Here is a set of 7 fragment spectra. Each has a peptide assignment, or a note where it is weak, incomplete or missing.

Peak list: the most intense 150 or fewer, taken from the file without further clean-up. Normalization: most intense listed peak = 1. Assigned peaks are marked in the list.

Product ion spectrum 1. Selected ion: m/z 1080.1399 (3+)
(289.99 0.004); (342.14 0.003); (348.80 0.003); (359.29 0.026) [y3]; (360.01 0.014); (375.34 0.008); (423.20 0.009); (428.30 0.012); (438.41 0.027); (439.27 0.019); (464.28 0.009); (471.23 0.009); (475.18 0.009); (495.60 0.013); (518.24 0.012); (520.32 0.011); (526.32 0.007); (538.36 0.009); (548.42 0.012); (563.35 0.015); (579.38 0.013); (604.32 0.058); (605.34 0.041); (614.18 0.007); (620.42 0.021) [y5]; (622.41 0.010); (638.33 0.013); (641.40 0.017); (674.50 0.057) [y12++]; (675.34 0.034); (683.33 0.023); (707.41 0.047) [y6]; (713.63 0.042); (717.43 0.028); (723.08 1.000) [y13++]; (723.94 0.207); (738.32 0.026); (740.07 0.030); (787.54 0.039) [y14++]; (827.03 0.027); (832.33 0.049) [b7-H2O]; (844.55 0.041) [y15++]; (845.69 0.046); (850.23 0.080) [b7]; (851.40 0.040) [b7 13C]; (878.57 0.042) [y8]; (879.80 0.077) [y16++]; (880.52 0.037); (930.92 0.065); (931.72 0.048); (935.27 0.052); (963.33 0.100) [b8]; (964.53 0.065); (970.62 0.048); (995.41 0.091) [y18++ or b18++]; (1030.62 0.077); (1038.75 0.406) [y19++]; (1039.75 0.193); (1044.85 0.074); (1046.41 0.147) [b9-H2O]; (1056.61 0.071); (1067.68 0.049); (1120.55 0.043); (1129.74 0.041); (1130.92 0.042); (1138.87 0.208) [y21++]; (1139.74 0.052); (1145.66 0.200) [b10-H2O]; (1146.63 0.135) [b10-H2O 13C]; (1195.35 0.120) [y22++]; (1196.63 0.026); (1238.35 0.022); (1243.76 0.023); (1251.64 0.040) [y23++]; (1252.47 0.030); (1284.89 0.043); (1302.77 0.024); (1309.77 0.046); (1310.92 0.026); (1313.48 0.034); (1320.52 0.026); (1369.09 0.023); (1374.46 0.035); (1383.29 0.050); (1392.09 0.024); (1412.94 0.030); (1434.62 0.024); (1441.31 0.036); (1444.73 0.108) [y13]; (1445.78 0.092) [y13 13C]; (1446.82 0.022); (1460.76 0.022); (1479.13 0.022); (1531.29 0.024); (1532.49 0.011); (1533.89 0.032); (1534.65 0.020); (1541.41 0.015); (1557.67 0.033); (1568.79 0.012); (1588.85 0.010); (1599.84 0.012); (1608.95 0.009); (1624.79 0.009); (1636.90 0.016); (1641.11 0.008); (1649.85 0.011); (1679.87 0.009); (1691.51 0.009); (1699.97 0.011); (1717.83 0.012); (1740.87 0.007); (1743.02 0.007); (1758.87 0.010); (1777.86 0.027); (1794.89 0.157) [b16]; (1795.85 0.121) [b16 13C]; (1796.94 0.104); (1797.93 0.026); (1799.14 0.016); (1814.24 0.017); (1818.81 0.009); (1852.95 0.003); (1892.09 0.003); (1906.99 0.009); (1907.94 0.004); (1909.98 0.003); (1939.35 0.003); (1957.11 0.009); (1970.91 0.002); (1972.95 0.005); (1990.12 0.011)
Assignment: (+43.01)-DNSDFDLLTVSETANEPPQDEGNSFNSPR, probability 0.75
Precursor neutral mass: 3237.398 Da

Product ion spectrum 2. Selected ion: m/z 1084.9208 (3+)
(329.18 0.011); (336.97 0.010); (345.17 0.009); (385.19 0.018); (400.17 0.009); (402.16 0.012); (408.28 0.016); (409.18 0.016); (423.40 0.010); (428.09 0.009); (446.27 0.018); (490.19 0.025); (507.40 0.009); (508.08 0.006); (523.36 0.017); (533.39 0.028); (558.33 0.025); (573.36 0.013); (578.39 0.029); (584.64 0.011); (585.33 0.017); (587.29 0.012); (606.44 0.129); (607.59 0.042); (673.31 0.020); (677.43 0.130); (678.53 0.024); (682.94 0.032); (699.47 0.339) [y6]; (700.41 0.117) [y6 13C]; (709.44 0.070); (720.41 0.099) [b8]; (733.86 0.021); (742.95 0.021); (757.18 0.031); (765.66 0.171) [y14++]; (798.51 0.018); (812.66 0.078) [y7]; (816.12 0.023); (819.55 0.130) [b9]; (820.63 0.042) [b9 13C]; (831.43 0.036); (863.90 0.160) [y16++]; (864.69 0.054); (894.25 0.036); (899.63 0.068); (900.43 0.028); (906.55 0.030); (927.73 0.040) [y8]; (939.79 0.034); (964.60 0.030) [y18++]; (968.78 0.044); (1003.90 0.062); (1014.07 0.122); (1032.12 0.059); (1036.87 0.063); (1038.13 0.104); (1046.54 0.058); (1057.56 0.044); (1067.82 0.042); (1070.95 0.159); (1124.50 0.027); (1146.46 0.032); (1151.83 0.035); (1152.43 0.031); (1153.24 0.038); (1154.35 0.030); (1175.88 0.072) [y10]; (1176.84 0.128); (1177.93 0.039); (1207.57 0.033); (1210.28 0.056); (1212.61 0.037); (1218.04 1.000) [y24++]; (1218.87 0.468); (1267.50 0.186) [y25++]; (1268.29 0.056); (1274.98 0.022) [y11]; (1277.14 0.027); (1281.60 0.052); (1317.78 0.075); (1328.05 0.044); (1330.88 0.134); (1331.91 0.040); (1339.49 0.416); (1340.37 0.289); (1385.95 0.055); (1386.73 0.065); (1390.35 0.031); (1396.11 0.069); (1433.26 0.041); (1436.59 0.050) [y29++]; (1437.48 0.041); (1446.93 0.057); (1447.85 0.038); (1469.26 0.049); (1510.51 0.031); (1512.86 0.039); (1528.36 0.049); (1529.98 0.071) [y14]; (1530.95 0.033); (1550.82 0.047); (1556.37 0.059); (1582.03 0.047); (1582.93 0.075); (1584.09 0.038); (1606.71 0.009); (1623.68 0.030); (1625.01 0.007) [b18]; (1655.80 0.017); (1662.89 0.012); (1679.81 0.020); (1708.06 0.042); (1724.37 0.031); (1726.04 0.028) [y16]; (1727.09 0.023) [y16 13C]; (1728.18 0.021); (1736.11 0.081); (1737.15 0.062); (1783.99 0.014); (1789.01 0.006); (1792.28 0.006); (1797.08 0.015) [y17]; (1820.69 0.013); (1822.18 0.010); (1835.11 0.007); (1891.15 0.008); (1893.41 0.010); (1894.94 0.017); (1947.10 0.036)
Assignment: (+43.01)-VAPAPAAVVPPTGPGMAPVPTGVFTDIPISNIR, probability 0.30
Precursor neutral mass: 3251.741 Da

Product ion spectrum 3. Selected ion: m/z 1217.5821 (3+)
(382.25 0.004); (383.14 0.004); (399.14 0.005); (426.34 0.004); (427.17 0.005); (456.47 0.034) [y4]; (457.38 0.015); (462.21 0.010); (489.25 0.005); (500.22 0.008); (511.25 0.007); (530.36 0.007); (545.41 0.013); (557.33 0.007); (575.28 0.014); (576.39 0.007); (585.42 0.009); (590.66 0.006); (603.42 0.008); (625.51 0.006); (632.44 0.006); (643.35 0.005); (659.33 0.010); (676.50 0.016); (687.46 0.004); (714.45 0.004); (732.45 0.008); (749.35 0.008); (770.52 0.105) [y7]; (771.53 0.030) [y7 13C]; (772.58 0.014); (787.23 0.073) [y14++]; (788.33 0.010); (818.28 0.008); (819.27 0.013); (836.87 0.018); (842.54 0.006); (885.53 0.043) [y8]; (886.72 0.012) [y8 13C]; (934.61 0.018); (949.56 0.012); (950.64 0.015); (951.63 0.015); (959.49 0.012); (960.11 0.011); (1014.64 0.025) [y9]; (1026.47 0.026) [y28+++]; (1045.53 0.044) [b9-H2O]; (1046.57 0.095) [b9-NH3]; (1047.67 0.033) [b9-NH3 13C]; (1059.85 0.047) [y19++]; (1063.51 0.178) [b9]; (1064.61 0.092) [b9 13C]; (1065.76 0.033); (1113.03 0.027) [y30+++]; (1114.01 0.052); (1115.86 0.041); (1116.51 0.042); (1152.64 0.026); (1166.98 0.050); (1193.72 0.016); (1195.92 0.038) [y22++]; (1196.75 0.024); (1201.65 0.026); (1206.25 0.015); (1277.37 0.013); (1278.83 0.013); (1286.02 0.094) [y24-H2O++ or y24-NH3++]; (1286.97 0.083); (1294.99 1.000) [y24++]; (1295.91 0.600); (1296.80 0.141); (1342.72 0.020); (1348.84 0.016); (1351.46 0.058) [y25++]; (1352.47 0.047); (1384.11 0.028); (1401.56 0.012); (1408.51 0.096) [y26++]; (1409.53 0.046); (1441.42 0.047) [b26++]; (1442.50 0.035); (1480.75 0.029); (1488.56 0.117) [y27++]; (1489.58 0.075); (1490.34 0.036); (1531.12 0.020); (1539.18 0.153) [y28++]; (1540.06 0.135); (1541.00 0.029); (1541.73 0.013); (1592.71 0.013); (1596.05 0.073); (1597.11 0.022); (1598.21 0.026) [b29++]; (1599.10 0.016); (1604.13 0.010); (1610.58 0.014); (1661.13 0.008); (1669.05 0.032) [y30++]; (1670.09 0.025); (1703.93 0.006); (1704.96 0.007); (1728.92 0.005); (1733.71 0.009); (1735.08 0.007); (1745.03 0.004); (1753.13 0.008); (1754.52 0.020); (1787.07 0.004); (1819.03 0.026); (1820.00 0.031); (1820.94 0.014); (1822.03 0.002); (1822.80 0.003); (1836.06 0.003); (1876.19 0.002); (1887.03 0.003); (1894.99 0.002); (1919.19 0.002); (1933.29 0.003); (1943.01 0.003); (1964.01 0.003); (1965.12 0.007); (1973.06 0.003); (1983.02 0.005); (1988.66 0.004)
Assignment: NAEFLTC(+57.02)NIPTSNASNNMVTTEKVEN(+0.98)GQEPVIK, probability 0.95
Protein match: Double-stranded RNA-specific adenosine deaminase (ADAR, P55265)
Organism: Homo sapiens
Precursor neutral mass: 3649.724 Da

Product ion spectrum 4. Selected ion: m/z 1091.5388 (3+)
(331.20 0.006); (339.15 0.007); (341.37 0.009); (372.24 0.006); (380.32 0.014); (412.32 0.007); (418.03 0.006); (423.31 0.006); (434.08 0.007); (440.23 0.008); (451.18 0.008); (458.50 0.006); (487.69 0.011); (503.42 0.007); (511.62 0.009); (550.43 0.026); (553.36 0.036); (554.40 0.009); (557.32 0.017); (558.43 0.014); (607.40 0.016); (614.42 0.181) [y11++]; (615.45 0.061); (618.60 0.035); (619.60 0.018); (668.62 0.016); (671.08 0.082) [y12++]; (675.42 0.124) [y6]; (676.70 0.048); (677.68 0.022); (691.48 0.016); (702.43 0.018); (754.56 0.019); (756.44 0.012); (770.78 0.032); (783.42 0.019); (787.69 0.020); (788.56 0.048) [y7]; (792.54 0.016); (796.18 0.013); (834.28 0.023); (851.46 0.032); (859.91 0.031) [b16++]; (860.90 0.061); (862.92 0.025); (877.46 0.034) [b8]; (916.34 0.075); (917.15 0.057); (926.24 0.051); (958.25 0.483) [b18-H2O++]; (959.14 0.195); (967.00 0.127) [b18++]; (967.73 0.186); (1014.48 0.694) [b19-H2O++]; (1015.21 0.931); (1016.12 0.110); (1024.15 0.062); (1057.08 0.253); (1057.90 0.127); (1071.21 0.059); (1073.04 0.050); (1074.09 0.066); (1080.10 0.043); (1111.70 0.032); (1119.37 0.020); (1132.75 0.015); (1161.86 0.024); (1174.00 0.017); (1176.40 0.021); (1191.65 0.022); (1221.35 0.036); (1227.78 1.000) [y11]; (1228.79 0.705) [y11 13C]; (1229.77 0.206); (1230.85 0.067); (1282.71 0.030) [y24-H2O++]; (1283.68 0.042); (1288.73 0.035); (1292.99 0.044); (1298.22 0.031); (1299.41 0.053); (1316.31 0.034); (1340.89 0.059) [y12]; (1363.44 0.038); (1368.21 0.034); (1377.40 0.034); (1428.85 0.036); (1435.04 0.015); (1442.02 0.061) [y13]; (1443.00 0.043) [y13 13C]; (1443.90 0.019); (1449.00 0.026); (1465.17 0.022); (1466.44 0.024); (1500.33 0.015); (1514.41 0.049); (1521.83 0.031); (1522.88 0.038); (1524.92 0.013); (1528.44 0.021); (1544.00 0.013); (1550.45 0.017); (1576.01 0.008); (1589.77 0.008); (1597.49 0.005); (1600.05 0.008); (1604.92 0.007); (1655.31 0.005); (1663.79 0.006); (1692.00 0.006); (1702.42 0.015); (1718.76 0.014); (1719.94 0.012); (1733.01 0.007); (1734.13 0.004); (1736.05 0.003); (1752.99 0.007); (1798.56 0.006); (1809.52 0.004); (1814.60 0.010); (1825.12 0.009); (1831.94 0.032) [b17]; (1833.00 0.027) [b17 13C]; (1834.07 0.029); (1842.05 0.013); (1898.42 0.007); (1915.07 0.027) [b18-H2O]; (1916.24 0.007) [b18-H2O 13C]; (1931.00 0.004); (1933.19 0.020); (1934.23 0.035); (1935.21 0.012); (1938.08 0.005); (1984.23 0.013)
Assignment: (+43.01)-GYWAGLDASAQTTSHELTIPNDLIGC(+57.02)IIGR, probability 0.30
Precursor neutral mass: 3271.595 Da

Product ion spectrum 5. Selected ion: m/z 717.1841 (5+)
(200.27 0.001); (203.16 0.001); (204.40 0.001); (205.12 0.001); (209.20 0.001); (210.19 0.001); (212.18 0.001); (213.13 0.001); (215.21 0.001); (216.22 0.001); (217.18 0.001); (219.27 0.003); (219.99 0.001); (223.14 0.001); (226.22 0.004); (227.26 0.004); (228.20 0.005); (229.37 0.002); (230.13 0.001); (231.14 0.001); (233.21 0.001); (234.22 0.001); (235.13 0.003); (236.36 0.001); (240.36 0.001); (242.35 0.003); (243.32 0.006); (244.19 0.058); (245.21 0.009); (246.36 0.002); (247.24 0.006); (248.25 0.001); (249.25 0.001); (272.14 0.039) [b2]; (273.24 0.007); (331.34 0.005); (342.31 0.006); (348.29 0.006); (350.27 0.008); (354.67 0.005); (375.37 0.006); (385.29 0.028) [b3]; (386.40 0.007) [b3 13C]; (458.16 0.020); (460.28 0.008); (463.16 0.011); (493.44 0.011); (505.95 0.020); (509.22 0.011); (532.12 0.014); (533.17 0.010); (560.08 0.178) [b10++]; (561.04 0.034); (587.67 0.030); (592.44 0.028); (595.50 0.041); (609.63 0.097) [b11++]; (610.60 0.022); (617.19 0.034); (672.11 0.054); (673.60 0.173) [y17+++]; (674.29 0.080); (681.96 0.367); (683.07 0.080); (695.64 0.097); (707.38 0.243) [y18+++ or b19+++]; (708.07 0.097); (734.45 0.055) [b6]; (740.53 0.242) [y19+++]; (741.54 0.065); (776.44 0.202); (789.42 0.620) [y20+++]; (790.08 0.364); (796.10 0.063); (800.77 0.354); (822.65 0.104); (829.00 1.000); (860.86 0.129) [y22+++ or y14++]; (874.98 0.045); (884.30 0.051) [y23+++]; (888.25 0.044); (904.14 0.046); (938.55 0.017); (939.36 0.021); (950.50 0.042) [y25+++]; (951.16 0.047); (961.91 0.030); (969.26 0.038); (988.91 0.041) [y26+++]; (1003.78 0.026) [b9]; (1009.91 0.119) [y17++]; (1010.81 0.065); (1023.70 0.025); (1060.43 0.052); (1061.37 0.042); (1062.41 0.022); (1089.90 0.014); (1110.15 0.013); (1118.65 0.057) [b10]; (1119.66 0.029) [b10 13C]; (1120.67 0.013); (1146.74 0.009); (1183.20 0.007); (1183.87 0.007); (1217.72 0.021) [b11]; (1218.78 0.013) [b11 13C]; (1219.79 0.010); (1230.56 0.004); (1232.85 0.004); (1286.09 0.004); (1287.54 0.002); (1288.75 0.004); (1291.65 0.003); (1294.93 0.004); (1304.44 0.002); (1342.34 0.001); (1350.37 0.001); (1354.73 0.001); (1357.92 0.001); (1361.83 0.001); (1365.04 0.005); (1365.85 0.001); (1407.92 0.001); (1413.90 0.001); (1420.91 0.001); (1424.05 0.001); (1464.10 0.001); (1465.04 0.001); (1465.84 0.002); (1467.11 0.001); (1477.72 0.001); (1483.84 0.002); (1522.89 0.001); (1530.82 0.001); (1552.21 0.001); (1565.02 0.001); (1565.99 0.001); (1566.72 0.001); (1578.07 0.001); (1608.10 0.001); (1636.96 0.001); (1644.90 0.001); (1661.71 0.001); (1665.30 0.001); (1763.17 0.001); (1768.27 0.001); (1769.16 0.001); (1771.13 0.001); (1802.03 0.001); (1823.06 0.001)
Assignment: (+57.02)-TLLPHDPTADVFVTPAEEKPIEIQWVKPEPK, probability 0.65
Precursor neutral mass: 3580.884 Da

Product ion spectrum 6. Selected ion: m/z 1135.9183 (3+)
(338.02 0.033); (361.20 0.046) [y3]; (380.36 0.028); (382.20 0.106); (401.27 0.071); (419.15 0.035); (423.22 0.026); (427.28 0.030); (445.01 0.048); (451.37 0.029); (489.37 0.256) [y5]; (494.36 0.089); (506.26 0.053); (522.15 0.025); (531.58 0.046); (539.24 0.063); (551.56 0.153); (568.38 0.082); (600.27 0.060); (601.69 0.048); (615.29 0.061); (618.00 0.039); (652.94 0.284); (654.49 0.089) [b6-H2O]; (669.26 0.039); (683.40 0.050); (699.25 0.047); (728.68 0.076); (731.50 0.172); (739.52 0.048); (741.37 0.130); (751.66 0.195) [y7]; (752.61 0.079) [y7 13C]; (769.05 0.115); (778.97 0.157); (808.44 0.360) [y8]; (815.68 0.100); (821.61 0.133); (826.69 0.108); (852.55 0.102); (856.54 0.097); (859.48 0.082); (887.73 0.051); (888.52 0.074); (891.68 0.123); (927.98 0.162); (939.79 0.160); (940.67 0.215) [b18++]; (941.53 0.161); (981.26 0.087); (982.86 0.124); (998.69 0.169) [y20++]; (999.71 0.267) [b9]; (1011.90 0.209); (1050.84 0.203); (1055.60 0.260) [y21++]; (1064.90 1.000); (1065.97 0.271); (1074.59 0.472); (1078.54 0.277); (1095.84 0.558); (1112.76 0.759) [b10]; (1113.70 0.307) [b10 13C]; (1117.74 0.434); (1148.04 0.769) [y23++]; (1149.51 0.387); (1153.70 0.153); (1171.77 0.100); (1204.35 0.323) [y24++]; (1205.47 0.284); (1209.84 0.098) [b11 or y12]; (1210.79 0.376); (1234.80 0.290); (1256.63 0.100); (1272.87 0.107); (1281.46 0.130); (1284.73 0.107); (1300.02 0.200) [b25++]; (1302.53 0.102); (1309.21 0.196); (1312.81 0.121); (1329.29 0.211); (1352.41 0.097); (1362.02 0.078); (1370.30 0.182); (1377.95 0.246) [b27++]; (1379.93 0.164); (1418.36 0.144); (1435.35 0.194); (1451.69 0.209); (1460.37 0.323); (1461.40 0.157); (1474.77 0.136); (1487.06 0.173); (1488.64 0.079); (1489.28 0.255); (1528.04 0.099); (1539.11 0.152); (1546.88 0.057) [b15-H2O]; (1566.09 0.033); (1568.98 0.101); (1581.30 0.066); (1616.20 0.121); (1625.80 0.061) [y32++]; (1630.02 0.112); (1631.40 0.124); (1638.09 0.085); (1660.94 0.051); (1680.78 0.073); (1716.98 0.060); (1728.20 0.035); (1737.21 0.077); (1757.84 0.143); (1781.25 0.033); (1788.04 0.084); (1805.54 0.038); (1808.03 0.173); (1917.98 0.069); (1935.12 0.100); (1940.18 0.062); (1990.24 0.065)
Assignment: (+43.01)-LAKDSNTILLPSNPGDVTSMVAQAMGVYGALTK, probability 0.40
Precursor neutral mass: 3404.733 Da

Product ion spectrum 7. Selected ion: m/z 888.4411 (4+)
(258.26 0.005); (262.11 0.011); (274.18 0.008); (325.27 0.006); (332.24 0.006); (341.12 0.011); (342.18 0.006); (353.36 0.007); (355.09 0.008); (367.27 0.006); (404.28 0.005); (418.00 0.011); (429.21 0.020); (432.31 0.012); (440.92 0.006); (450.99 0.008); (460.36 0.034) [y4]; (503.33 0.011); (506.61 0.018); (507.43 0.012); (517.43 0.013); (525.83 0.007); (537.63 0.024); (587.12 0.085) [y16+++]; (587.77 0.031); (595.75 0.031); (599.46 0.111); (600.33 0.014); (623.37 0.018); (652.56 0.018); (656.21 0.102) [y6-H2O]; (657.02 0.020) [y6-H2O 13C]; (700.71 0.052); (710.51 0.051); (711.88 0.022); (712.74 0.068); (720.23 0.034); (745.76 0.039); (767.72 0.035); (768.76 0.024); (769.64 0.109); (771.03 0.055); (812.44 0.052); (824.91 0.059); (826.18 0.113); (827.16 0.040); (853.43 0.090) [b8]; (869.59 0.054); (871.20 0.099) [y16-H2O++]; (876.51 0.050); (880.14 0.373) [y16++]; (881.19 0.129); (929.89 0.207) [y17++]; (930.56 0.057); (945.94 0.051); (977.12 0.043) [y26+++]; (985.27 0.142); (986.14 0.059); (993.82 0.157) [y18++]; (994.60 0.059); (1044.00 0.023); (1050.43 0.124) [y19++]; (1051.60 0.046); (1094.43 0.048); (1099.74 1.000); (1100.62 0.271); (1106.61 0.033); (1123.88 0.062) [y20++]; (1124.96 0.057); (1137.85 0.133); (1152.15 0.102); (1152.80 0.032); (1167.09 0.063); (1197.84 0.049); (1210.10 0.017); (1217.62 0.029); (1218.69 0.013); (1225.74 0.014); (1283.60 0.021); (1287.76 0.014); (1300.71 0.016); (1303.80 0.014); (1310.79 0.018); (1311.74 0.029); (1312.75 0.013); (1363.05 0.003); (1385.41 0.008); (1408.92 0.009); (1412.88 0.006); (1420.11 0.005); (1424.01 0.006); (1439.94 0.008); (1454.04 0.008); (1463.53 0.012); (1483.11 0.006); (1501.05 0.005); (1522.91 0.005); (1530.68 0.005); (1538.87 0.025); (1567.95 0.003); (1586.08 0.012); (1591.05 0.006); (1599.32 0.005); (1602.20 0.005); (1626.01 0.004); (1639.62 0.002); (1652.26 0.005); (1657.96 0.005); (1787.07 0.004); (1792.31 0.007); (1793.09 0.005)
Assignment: (+43.01)-VLPAQATEYAFAFIQVPQDDDARTDAVDSVVR, probability 0.30
Precursor neutral mass: 3549.735 Da

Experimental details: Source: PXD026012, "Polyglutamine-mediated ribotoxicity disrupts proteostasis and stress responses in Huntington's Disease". Species listed for the study: Homo sapiens and Mus musculus. The digesting enzyme was trypsin. Fragment masses are of low resolution, good to about 0.5 m/z.